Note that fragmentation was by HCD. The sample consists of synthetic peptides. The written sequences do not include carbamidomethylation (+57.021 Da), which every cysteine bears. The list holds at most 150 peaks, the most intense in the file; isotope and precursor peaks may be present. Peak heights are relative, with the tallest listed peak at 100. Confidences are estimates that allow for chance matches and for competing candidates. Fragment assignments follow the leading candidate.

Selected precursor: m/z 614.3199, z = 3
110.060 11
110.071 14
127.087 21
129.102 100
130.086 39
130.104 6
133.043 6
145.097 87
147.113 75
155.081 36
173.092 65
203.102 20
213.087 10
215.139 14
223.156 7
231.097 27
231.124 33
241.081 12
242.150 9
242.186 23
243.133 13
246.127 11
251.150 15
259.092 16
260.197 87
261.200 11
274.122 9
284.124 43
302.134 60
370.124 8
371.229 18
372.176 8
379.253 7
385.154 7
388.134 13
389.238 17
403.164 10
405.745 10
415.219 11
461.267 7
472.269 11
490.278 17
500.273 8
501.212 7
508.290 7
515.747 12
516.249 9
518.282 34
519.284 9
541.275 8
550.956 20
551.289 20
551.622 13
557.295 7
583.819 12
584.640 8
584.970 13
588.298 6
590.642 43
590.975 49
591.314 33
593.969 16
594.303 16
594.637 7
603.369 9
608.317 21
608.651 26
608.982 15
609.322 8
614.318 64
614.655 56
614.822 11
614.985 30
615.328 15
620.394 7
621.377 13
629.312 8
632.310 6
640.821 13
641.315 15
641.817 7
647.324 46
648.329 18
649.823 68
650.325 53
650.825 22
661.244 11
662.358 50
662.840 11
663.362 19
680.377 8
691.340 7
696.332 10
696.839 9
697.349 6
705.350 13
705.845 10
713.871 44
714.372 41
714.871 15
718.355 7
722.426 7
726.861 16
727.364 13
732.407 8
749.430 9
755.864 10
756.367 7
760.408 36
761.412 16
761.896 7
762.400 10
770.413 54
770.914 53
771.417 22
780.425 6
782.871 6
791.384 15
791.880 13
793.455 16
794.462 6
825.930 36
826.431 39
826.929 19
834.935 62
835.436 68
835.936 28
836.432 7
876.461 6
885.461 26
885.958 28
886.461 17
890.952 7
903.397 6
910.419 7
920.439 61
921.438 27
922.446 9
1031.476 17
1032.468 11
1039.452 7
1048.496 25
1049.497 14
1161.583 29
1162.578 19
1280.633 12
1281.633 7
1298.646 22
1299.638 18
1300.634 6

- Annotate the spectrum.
  imm. H	110.071
y1-H2O	129.102
y1-NH3	130.086
y1-H2O+i	130.104
imm. C(cam)	133.043
a2	145.097
y1	147.113
b2-H2O	155.081
b2	173.092
int. TE-CO	203.102
int. TE-H2O	213.087
int. EL-CO	215.139
int. HL-CO	223.156
int. TE	231.097
int. EE-H2O	241.081
int. LQ	242.150
y2-H2O	242.186
int. EL	243.133
int. CL-CO	246.127
int. HL	251.150
int. EE	259.092
y2	260.197
y2+i	261.200
int. CL	274.122
b3-H2O	284.124
b3	302.134
int. EEE-H2O	370.124
y3-H2O	371.229
int. LEE	372.176
int. CLE-H2O	385.154
int. EEE	388.134
y3	389.238
int. CLE	403.164
b4	415.219
y4-H2O	500.273
int. ELKH	508.290
y8-H2O^2	515.747
y8-H2O^2+i	516.249
y4	518.282
y4+i	519.284
b9^2	541.275
y14^3	590.642
y14^3+i	590.975
y14^3+2i	591.314
parent-H2O^3	608.317
parent-H2O^3+i	608.651
parent-H2O^3+2i	608.982
parent-H2O^3+3i	609.322
parent^3	614.318
parent^3+i	614.655
parent^3+2i	614.985
y5-H2O	629.312
y10-H2O^2	640.821
y10-NH3^2	641.315
y10-NH3^2+i	641.817
y5	647.324
y5+i	648.329
y10^2	649.823
y10^2+i	650.325
y10^2+2i	650.825
b6-H2O	662.358
b6-H2O+i	663.362
b6	680.377
y11^2	713.871
y11^2+i	714.372
y11^2+2i	714.871
b12-NH3^2	718.355
b12^2	726.861
b12^2+i	727.364
y6	760.408
y6+i	761.412
y12-NH3^2	761.896
y12-NH3^2+i	762.400
y12^2	770.413
y12^2+i	770.914
y12^2+2i	771.417
b13-NH3^2	782.871
b13^2	791.384
b13^2+i	791.880
b7	793.455
b7+i	794.462
y13-H2O^2	825.930
y13-H2O^2+i	826.431
y13-H2O^2+2i	826.929
y13^2	834.935
y13^2+i	835.436
y13^2+2i	835.936
y13^2+3i	836.432
y14-H2O^2	876.461
y14^2	885.461
y14^2+i	885.958
y14^2+2i	886.461
y7	920.439
y7+i	921.438
y7+2i	922.446
y8-NH3	1031.476
y8	1048.496
y8+i	1049.497
y9	1161.583
y9+i	1162.578
y10-H2O	1280.633
y10-H2O+i	1281.633
y10	1298.646
y10+i	1299.638
y10+2i	1300.634

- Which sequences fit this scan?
  1) ATELKHLQCLEEELK (prob. 0.99)